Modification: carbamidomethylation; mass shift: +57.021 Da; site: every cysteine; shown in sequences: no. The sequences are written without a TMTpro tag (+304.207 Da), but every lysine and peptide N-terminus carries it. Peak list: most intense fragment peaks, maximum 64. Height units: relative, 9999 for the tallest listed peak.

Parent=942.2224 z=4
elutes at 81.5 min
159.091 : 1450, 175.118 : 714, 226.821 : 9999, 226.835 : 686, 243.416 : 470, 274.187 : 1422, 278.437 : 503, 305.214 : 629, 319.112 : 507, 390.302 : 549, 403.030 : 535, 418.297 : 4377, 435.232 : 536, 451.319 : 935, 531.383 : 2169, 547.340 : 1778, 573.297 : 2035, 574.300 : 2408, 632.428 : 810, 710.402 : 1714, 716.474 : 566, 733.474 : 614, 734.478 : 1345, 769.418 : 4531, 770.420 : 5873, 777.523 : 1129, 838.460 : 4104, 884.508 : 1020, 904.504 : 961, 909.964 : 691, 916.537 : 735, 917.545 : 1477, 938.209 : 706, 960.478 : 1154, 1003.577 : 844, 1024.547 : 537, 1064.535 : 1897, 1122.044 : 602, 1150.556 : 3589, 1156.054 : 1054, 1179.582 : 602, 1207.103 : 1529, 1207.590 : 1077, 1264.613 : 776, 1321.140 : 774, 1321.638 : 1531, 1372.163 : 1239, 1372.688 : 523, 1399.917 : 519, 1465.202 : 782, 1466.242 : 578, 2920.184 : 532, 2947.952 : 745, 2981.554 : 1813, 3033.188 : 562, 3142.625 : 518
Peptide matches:
* LEYQWTNNIGDAHTIGTRPDN(-nh3)GMLSLGVSYR - less likely
Precursor neutral mass: 3764.860 Da
Fragment annotation: 175.118 = y1, 1179.582 = y11, 909.964 = y17^2+, 960.478 = y18^2+, 1064.535 = y20^2+, 1122.044 = y21^2+, 1150.556 = y22^2+, 1207.103 = y23^2+, 1321.140 = y25^2+, 418.297 = b1, 547.340 = b2, 710.402 = b3, 838.460 = b4, 1024.547 = b5, 390.302 = a1, 159.091 = imm W, 305.214 = tag ion, 1321.638 = y25^2+ 13C

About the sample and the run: The proteins were cleaved with trypsin. The mass spectrometer was Orbitrap Fusion Lumos.